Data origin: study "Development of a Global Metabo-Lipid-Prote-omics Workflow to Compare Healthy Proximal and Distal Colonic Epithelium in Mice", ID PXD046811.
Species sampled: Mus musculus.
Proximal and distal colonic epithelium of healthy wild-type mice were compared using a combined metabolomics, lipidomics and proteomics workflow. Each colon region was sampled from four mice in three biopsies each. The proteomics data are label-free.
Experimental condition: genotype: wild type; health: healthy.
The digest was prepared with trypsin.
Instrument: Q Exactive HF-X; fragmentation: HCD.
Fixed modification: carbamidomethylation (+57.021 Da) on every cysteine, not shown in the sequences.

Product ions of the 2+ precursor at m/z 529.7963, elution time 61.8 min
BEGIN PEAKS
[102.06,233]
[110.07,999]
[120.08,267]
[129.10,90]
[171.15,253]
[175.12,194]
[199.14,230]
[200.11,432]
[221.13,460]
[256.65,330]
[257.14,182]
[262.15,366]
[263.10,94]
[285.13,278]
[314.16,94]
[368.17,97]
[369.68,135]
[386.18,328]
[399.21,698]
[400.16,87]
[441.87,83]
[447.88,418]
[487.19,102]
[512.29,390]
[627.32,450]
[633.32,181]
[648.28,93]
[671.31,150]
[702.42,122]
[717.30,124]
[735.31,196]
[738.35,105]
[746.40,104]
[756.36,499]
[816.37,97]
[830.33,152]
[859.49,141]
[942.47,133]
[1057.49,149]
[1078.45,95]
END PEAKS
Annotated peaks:
175.12,y1
262.15,y2
702.42,y6
102.06,E immonium
Leading candidate: QVEVDLLSR, 60%
Likely co-fragmented peptide: TFHFDSVEDIHSR (3+), giving b3 386.18, y3 399.21, y4 512.29, y5 627.32, b5 648.28, b6 735.31, y6 756.36, y8 942.47, y9 1057.49, b9 1078.45